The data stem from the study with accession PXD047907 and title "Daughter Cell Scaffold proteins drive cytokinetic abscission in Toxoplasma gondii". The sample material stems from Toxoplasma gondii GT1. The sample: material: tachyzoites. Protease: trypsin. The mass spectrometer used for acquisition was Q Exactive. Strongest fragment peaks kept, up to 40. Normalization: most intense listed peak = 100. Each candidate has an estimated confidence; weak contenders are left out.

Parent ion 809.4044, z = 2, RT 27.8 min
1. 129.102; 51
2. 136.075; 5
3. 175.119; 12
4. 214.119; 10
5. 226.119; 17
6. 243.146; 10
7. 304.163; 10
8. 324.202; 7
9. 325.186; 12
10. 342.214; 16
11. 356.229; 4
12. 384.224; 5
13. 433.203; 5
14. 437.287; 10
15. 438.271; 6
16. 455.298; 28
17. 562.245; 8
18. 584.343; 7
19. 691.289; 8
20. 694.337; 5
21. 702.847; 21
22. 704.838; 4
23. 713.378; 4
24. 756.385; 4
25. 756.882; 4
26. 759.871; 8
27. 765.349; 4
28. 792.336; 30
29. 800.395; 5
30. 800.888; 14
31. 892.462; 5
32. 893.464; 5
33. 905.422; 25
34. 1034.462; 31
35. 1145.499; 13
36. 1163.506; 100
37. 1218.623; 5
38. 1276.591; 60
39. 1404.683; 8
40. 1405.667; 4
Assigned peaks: {"y9": 1163.506, "y10": 1276.591, "y8": 1034.462, "y6": 792.336, "b4": 455.298, "y7": 905.422, "y11 2+": 702.847, "b3": 342.214, "precursor-NH3 2+": 800.888, "y9-H2O": 1145.499, "b3-NH3": 325.186, "y1": 175.119, "b2": 214.119, "b4-H2O": 437.287, "y2": 304.163, "internal-NK": 243.146, "y4": 562.245, "y5": 691.289, "y11": 1404.683, "y12 2+": 759.871, "b3-H2O": 324.202, "b5": 584.343, "b4-NH3": 438.271, "y3": 433.203, "precursor-H2O 2+": 800.395, "y11-NH3 2+": 694.337, "b6": 713.378, "internal-NKI": 356.229}
Match: VNKIEELTEEEER
Posterior probability: 0.99
Competing matches: none found
Formula: C67H112N18O28
Error: +3.0 ppm
Matched intensity: 81%
Bond coverage: 12 of 12
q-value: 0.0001
Source protein: Nuclear migration protein nudC (TGGT1_233680, S7WC45)
Protein positions: 108-120
Species: Toxoplasma gondii
Observed mass: 1616.794 Da
Order not fixed by the main ion series: none